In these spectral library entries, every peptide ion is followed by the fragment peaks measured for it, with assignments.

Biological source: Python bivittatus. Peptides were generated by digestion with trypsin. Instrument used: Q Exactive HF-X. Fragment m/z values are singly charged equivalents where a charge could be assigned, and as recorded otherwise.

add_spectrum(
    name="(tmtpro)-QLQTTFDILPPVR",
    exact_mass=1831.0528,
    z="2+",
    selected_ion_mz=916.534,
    mass_to_charge=[175.119,230.170,233.180,272.172,305.214,371.240,405.278,408.260,433.273,451.266,451.320,468.293,546.357,581.377,663.364,674.416,694.461,727.432,775.462,809.489,920.480,956.558,1009.553,1057.605,1138.607,1158.652,1195.618,1251.689,1268.685,1286.711,1364.775,1399.796,1602.896,1653.899,1658.916,1670.921,1675.938,1701.926,1815.036,1832.058],
    height=[9,7,3,6,6,5,4,4,17,13,5,22,7,4,3,7,25,3,3,3,3,3,3,4,17,8,4,8,3,8,8,13,4,4,10,36,73,4,6,100],
    ann=["y1","","","","tag ion","y3","a1","","b1","y4-NH3","","y4","b2","y5","","b3","y6","","b4","y7","","y8","","y9","b7","y10","","b8","","y11","b9","y12","","","","","","","","parent"]
)
Confidence: 0.99

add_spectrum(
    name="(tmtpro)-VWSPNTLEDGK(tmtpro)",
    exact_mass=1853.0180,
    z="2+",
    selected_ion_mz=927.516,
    mass_to_charge=[230.170,232.177,233.180,305.214,376.288,388.288,404.283,451.320,508.341,562.367,590.362,623.369,649.399,659.384,670.304,677.394,752.411,865.495,888.490,966.543,989.538,1017.501,1021.516,1080.585,1102.621,1109.553,1159.624,1177.638,1191.572,1231.665,1264.671,1289.611,1346.691,1450.750,1675.872,1679.887,1692.887,1697.903,1836.006,1854.025],
    height=[19,4,10,26,32,4,94,12,63,7,36,22,8,6,5,50,19,11,7,11,8,6,8,5,7,4,7,55,4,8,22,4,19,27,7,10,38,60,13,100],
    ann=["","","","tag ion","a1","","b1","y1","y2","a2","b2","y3","a3","b3-H2O","internal PNTLED","b3","y4","y5","b5","y6","b6","","","y7","b7","","y8-H2O","y8","","b8","y9","","b9","y10","","","","","","parent"]
)
Confidence: 0.99